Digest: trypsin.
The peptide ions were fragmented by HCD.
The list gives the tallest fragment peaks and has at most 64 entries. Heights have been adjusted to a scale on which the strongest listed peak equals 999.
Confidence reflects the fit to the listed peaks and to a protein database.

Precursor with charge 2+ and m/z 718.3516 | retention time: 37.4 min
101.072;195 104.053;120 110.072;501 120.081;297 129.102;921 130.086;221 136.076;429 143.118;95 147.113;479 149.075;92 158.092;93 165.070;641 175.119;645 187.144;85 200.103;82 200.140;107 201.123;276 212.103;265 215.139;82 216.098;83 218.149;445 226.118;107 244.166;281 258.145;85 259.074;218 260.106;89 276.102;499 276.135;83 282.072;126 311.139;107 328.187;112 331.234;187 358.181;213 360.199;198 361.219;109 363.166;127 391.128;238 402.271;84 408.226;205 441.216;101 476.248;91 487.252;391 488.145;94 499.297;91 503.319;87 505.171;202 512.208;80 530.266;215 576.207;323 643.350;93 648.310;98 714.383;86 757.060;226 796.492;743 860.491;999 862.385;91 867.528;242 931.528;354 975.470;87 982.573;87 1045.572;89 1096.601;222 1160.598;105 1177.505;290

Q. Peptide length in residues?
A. 13 residues long.

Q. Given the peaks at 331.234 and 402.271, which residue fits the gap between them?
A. Spacing 71.037 -> alanine (A), residue mass 71.037.

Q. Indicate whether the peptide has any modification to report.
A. Yes; oxidation on M1 and oxidation on M8.

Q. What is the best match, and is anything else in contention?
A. M[+15.9949]QDNAPLM[+15.9949]TALAK
Est. probability: 99%

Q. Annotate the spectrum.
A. 101.072 [Q immonium] | 104.053 [M immonium] | 129.102 [y1-H2O] | 130.086 [y1-NH3] | 147.113 [y1] | 200.140 [y2-H2O] | 201.123 [y2-NH3] | 212.103 [b2-CH4SO] | 218.149 [y2] | 259.074 [b2-NH3] | 276.102 [b2] | 331.234 [y3] | 358.181 [PLM[+15.9949] internal] | 391.128 [b3] | 402.271 [y4] | 488.145 [b4-NH3] | 503.319 [y5] | 505.171 [b4] | 512.208 [b5-CH4SO] | 530.266 [PLM[+15.9949]TA internal] | 576.207 [b5] | 643.350 [PLM[+15.9949]TAL internal] | 796.492 [y8-CH4SO] | 860.491 [y8] | 867.528 [y9-CH4SO] | 931.528 [y9] | 1045.572 [y10] | 1096.601 [y11-CH4SO] | 1160.598 [y11]

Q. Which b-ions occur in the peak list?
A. b2, b3, b4 and b5.

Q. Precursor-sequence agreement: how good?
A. We calculate m/z 718.3496, so the error is +2.8 ppm.

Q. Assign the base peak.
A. Peak at m/z 860.491, assigned y8: the last 8 residues (PLMTALAK), charge 1+.

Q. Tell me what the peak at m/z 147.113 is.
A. The peak at m/z 147.113 is assigned to y1, which represents the last residue (K), charge 1+.